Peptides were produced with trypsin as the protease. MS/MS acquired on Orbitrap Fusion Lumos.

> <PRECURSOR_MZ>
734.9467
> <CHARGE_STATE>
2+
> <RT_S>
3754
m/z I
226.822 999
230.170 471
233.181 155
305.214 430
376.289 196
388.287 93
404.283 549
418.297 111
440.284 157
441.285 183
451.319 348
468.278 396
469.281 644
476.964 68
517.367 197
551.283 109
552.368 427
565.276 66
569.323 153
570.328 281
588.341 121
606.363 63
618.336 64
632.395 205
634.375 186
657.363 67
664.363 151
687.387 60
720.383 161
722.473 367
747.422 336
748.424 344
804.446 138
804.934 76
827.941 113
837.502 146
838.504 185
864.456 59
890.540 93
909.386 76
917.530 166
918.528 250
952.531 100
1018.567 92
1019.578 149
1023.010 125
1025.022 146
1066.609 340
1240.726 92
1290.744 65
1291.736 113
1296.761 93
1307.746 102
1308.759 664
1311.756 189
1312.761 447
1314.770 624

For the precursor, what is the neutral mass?
Taking the proton mass 1.00728 off the m/z and then multiplying by 2 gives 1467.879 Da.

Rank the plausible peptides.
(+304.21)-VLDDGITK(+304.21) 99%

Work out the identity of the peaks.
[(451.32, "y1 +K(+304.21)"), (552.37, "y2 +T"), (722.47, "y4 +GI"), (837.50, "y5 +D"), (952.53, "y6 +D"), (404.28, "b1 +(+304.21)-V"), (517.37, "b2 +L"), (632.40, "b3 +D"), (747.42, "b4 +D"), (804.45, "b5 +G"), (917.53, "b6 +I"), (1018.57, "b7 +T"), (376.29, "a1"), (305.21, "tag ion")]

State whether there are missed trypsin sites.
None.

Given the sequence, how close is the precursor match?
A theoretical m/z of 734.9470 puts the error at -0.4 ppm.

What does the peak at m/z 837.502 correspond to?
m/z 837.502 is due to y5, that is, the last 5 residues (DGITK), charge 1+.

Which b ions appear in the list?
b1, b2, b3, b4, b5, b6 and b7.